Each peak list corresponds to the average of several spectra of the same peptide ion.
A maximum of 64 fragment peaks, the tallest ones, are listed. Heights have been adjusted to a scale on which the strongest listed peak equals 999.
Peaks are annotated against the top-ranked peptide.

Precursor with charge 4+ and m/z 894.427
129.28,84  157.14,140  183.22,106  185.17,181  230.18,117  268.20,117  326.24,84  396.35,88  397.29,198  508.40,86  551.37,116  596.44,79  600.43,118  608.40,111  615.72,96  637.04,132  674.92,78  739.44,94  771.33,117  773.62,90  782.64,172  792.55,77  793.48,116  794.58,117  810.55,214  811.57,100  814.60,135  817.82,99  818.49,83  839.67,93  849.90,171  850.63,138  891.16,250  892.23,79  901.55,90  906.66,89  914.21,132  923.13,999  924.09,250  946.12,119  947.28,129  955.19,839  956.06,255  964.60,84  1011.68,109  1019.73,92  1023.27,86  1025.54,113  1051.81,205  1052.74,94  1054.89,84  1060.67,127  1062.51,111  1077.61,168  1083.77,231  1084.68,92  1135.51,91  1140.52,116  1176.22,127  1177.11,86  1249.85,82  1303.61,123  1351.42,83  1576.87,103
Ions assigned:
157.14	a2
185.17	b2
268.20	b3-18
396.35	b4-18
397.29	y3
551.37	y5
600.43	y11(2+)
608.40	y6
674.92	y19(3+)
739.44	b7
771.33	y7
792.55	b8-18
793.48	b8-17
810.55	b8
811.57	b8 iso1
814.60	y15(2+)
849.90	y16(2+)
906.66	y17(2+)
946.12	y18-18(2+) or y28(3+)
955.19	y18(2+)
964.60	b10
1011.68	y19(2+)
1054.89	y20(2+) or y31(3+)
1062.51	y10
1077.61	b11
1083.77	y21(2+)
1176.22	y23(2+)
1249.85	y24(2+)
Potential peptides:
  ALTQPNNAPGLFGQGSLPLASGM[Oxidation]HHGSM[Oxidation]YGPGSYK - 99%
PTMs: oxidation on M23 and oxidation on M28
Chemical formula: C156H236N44O49S2
Calculated monoisotopic mass: 3573.6769 Da
Bonds covered: 18 of 34
Stretches of unproven order: A1-L2, T3-N7, P9-G10, G13-Q14, G15-S16, S21-H24, G26-M28, P31-G32, S33-K35

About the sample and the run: Source species: Zea mays. Fragmentation: HCD. Fragments were measured at unit resolution, so match them within 0.5 m/z.